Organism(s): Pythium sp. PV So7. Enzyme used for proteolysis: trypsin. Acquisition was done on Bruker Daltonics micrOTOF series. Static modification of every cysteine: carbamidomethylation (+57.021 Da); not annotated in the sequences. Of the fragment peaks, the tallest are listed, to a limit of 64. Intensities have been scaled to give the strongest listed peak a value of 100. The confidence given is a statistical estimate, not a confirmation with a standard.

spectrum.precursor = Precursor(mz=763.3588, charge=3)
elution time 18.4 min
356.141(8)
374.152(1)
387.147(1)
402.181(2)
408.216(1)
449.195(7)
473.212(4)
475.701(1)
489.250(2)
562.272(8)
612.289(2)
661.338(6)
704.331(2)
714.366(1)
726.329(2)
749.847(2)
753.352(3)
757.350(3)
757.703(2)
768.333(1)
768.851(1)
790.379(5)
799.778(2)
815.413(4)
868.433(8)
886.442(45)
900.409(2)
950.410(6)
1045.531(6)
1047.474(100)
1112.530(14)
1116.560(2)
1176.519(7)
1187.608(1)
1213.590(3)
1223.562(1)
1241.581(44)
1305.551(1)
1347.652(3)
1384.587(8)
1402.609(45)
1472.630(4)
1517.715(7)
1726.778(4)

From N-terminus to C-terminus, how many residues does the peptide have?
Number of residues: 20.

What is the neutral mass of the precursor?
Result 2287.055 Da; calc: (m/z − 1.00728) × 3.

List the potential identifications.
CSLKPGATAPEEPCEVICNR (0.99)

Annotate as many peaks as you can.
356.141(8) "none"
374.152(1) "none"
387.147(1) "none"
402.181(2) "none"
408.216(1) "none"
449.195(7) "y3"
473.212(4) "none"
475.701(1) "none"
489.250(2) "b4"
562.272(8) "y4"
612.289(2) "b12-H2O++"
661.338(6) "y5"
704.331(2) "none"
714.366(1) "b7"
726.329(2) "none"
749.847(2) "b14++"
753.352(3) "none"
757.350(3) "p-H2O+++"
757.703(2) "none"
768.333(1) "none"
768.851(1) "none"
790.379(5) "y6"
799.778(2) "none"
815.413(4) "b8"
868.433(8) "b9-H2O"
886.442(45) "b9"
900.409(2) "y16++"
950.410(6) "y7"
1045.531(6) "none"
1047.474(100) "y8"
1112.530(14) "b11"
1116.560(2) "none"
1176.519(7) "y9"
1187.608(1) "none"
1213.590(3) "a12"
1223.562(1) "b12-H2O"
1241.581(44) "b12"
1305.551(1) "y10"
1347.652(3) "none"
1384.587(8) "y11-H2O"
1402.609(45) "y11"
1472.630(4) "none"
1517.715(7) "none"
1726.778(4) "b16"

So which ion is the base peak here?
m/z 1047.474 is assigned as y8, that is, the last 8 residues (PCEVICNR), charge 1+.

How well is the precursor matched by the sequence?
The error is +6.6 ppm, given a calculated m/z of 763.3538.

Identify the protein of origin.
phosphoethanolamine N-methyltransferase (P43SY_008052, A0AAD5LRS7, Pythium insidiosum), residues 60 to 79.